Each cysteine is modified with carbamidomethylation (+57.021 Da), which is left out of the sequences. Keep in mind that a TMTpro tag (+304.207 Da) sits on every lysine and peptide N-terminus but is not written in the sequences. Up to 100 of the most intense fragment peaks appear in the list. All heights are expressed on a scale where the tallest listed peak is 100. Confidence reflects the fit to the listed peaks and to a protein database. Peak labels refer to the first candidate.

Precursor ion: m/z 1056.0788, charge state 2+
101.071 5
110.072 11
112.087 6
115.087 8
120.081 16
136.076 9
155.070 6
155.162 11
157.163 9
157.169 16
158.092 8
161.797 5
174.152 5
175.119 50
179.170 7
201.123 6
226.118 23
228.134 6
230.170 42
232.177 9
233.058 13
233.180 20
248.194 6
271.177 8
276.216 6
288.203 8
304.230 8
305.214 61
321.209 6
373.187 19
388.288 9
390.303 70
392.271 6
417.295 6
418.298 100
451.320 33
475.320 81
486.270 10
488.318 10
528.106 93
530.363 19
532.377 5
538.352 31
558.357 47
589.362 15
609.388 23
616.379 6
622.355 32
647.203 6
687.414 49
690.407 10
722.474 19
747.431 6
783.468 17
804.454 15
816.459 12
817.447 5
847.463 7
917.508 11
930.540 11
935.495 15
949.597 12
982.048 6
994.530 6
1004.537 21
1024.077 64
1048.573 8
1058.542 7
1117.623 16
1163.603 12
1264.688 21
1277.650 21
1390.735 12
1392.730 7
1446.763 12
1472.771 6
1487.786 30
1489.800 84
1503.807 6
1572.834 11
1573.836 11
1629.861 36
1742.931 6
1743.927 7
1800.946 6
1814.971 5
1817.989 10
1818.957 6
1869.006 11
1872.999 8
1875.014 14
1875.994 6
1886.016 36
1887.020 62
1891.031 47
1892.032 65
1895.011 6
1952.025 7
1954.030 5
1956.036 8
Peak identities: 175.12 (y1 +R), 288.20 (y2 +L), 488.32 (y4 +SL), 616.38 (y5 +Q), 687.41 (y6 +A), 816.46 (y7 +E), 917.51 (y8 +T), 1004.54 (y9 +S), 1117.62 (y10 +L), 1264.69 (y11 +F), 1489.80 (y13 +PQ), 418.30 (b1 +L), 475.32 (b2 +G), 622.36 (b3 +M[Oxidation]), 847.46 (b5 +PQ), 994.53 (b6 +F), 158.09 (y1-17), 271.18 (y2-17), 1472.77 (y13-17), 1572.83 (y14-64), 1629.86 (y15-64), 558.36 (b3-64), 783.47 (b5-64), 930.54 (b6-64), 390.30 (a1), 1024.08 (precursor-64^2), 373.19 (int PQF), 486.27 (int PQFL), 101.07 (immonium Q), 112.09 (immonium R-17), 120.08 (immonium F), 305.21 (cleaved tag), 1573.84 (y14-64 13C)
Best hit: LGM[Oxidation]PQFLSTEAQSLLR
Est. probability: 99%
Next best: none found
Mods: oxidation on M3; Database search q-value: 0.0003; Protein match: Ribosomal protein S6 kinase alpha-1 (RPS6KA1, Q15418); Position in protein: 279-294; Order not shown by the fragments: P4-Q5, S13-L14

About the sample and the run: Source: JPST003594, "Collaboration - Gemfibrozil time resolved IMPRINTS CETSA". organism=Homo sapiens. Experimental condition: strain: PC3; fraction: 18. The protease here was trypsin. Recorded with HCD fragmentation (instrument: Q Exactive).